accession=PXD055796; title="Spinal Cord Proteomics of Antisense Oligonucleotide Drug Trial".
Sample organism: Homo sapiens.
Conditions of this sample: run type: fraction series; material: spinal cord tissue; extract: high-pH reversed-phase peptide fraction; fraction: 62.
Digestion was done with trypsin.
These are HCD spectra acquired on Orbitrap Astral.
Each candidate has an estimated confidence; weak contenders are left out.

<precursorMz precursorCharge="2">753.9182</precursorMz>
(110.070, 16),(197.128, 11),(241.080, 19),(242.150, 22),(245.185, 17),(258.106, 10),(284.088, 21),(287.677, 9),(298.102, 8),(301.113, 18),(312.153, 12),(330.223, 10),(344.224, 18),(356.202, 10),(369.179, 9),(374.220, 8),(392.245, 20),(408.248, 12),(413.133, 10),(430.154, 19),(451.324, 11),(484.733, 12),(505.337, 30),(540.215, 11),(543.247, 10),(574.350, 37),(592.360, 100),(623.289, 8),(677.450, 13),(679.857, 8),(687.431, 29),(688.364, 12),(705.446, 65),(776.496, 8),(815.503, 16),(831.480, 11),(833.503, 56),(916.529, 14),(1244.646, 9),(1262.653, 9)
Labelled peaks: y2 (245.185), b1 (392.245), b3 (592.360), b4 (705.446), b5 (833.503), b9 (1262.653), b3-H2O (574.350), b4-H2O (687.431), b9-H2O (1244.646), a4 (677.450), int LQ (242.150), int QE (258.106), int GDQ (301.113), int QEGD (430.154)
Match: (tmtpro)-SLSLQEGDQLL
Confidence: confident
Elemental formula: C59[13C]7H112N14[15N]2O23
Calculated monoisotopic mass: 1505.8262 Da
Bond coverage: 5 of 10
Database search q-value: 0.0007
Measured neutral mass: 1505.822 Da
Specificity: one end was not made by the enzyme
Order not shown by the fragments: L2-S3, E6-Q9